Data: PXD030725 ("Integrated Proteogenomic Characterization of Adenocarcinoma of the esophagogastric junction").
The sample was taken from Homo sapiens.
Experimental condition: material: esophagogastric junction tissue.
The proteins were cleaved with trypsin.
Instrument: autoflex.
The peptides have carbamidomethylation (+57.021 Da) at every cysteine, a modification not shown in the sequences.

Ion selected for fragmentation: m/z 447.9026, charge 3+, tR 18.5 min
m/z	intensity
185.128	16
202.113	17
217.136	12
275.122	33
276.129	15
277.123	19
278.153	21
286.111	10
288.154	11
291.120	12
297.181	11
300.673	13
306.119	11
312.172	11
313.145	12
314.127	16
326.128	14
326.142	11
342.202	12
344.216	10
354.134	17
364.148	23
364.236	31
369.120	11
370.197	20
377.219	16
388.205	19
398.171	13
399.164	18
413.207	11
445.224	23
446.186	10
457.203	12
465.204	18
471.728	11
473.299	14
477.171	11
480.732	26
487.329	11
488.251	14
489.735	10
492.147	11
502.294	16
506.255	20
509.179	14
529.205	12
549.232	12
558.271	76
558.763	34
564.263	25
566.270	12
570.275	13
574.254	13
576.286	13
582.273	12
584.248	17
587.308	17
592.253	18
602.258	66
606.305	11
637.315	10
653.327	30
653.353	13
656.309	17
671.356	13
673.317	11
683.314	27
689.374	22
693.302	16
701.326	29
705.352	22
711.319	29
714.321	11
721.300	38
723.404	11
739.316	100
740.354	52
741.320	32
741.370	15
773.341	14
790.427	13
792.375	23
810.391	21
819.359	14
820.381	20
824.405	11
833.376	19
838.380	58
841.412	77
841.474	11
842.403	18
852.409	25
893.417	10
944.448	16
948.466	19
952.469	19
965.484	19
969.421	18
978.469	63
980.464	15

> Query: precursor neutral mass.
It is 1340.686 Da, since (m/z − 1.00728) × 3 gives that value.

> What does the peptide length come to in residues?
It contains 11 residues.

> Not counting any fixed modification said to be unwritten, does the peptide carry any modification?
Negative.

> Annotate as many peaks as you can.
278.15 y2, 377.22 y3, 506.26 y4, 653.33 y5, 740.35 y6, 841.41 y7, 978.47 y8, 489.74 y8^2, 558.27 y9^2, 364.24 b3, 689.37 b6, 965.48 b8, 488.25 y4-18, 480.73 y8-18^2, 606.31 y10-17^2, 671.36 b6-18, 364.15 int. SFE, 388.21 int. IHH

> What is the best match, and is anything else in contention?
IIHHTSFEVMK (99%)

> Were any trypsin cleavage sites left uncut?
Missed cleavages: none.